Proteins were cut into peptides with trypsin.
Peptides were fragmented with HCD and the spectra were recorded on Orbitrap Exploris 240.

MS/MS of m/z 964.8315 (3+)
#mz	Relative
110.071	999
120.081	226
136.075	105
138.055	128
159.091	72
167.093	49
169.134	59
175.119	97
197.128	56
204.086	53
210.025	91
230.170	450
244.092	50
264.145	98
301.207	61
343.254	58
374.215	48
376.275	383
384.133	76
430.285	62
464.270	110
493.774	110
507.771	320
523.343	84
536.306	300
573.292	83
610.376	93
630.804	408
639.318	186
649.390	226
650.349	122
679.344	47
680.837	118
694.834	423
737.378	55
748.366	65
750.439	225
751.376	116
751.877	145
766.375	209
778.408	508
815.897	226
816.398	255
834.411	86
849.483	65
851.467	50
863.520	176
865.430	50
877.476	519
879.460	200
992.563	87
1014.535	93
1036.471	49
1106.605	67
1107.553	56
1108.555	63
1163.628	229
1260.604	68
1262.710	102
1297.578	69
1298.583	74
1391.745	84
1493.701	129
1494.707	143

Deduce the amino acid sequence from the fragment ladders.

The precursor appears at m/z 964.8315 with charge 3+; its neutral mass is 2891.473 Da.

y series, C-terminal end first, starting from the mass of water plus a proton (19.018):
y1 376.275: +357.257 = K(+229.16)
y2 536.306: +160.031 = C(+57.02)
y3 649.390: +113.084 = L/I
y4 750.439: +101.049 = T
y5 863.520: +113.081 = L/I
y6 992.563: +129.043 = E
y7 1106.605: +114.042 = N
y8 1163.628: +57.023 = G
y10 1391.745: +228.117 = maybe D + L/I, or E + V; order not shown
Last y ion to whole peptide (MH+): 1500.73 = an unread stretch

b series (read from the N-terminus; start 1.007, a proton):
b1 301.207: +300.200 = A with the terminal +229.16
b2 464.270: +163.063 = Y
b3 650.349: +186.079 = W
b4 778.408: +128.059 = Q
b5 877.476: +99.068 = V
b6 1014.535: +137.059 = H
b8 1260.604: +246.069 = maybe D + M; order not shown

Across the two ladders, b 1260.604 to the complement of y 1391.745: 241.14 = maybe L/I + Q; order not shown

Sequence with mass gaps: [TMT6plex]-AYWQVH[gap 246.069][gap 241.14][gap 228.117]GNELTLC[Carbamidomethyl]K[TMT6plex]. Mass does not tell L from I, so L stands for either.

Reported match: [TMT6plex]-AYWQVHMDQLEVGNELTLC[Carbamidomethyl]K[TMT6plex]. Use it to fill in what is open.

246.069: MD, 246.067 by calculation
241.14: QL, 241.143 by calculation
228.117: EV, 228.111 by calculation
Whole peptide: calculated 2891.472 Da, measured 2891.473.

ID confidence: confident
Marked peaks:
imm(H): 110.07
imm(Y): 136.08
imm(W): 159.09
cleaved tag: 230.17
int(DQ): 244.09
b1: 301.21
y1: 376.28
int(HMD): 384.13
b2: 464.27
b6 2+: 507.77
y2: 536.31
b7 2+: 573.29
b8 2+: 630.80
y3: 649.39
b3: 650.35
b9 2+: 694.83
y4: 750.44
b10 2+: 751.38
b10 2+ iso1: 751.88
b4: 778.41
b11 2+: 815.90
b11 2+ iso1: 816.40
a5: 849.48
y5: 863.52
b12 2+: 865.43
b5: 877.48
y6: 992.56
b6: 1014.54
y7: 1106.61
y8: 1163.63
b8: 1260.60
y10: 1391.75